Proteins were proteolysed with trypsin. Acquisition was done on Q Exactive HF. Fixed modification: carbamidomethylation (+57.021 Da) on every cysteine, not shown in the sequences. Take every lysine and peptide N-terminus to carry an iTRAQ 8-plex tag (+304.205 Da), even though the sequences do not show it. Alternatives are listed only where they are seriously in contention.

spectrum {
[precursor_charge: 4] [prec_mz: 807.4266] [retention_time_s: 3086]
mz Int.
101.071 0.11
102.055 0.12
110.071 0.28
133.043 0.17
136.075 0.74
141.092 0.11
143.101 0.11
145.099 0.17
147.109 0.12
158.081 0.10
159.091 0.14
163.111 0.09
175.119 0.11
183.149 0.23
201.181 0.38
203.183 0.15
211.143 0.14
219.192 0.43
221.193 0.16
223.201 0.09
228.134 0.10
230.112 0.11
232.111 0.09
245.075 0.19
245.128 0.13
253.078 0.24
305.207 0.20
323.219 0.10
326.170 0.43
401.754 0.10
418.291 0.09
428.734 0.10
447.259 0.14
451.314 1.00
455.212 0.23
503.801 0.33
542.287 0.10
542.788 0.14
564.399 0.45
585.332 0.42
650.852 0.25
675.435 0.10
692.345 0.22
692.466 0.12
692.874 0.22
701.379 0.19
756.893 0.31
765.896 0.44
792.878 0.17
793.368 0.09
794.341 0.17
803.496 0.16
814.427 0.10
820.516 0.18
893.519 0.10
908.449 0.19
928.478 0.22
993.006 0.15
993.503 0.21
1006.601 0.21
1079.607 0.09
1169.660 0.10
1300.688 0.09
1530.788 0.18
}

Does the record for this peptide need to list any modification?
Nope.

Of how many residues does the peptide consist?
21 residues long.

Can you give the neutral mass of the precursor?
3225.677 Da, found by subtracting 1.00728 from the m/z and multiplying the difference by 4.

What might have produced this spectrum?
RGFEVIYMTEPIDEYCVQQLK
Match confidence: high

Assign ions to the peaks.
101.071 = imm(Q) | 102.055 = imm(E) | 133.043 = imm(C(cam)) | 136.075 = imm(Y) | 183.149 = int(PI-CO) | 211.143 = int(PI) | 228.134 = int(VQ) | 245.075 = int(DE) | 326.170 = int(PID) | 447.259 = b5++ | 451.314 = y1 | 455.212 = int(EPID) | 503.801 = b6++ | 564.399 = y2 | 585.332 = b7++ | 650.852 = b8++ | 675.435 = y3-NH3 | 692.345 = y20++++ | 692.466 = y3 | 701.379 = b9++ | 756.893 = b10-H2O++ | 765.896 = b10++ | 803.496 = y4-NH3 | 814.427 = b11++ | 820.516 = y4 | 893.519 = b5 | 928.478 = b13++ | 993.006 = b14++ | 993.503 = b14++ M+1 | 1006.601 = b6 | 1079.607 = y6 | 1169.660 = b7 | 1300.688 = b8 | 1530.788 = b10